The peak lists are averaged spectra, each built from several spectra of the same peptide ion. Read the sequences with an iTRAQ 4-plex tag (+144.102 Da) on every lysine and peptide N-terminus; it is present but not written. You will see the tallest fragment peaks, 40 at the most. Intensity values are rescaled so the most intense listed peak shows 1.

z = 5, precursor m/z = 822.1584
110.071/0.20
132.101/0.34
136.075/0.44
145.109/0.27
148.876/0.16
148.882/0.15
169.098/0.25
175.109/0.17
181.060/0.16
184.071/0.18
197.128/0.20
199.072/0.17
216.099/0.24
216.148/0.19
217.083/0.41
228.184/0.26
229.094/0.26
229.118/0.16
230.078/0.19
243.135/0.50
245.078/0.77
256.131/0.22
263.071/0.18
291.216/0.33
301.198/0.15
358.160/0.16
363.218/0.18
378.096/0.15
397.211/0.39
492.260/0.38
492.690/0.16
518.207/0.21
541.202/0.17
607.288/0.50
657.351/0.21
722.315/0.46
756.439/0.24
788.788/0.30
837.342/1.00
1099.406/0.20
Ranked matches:
  AFEDDDM[Oxidation]DADNTEDDKDEADDASQQKSPAIDEL (confidence 90%)
Formula: C158[13C]9H256N41[15N]3O74S
Monoisotopic mass: 4105.7555 Da
Explained intensity: 46%
Bonds covered: 9 of 32
Source protein: Endoplasmic reticulum-resident calcium binding protein (ERC, Q8IIR7)
Location: 311-343
Protein's organism: Plasmodium falciparum
Fragment matches:
  132.101 y1
  145.109 cleaved tag
  216.148 b1
  243.135 y2-H2O
  256.131 SPA internal
  358.160 y3-H2O
  363.218 b2
  378.096 DDM[Oxidation] internal
  397.211 PAID internal
  492.260 b3
  607.288 b4
  657.351 y6
  722.315 b5
  837.342 b6
  1099.406 b8

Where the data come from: The sample material stems from Plasmodium falciparum. The fragments were produced by HCD.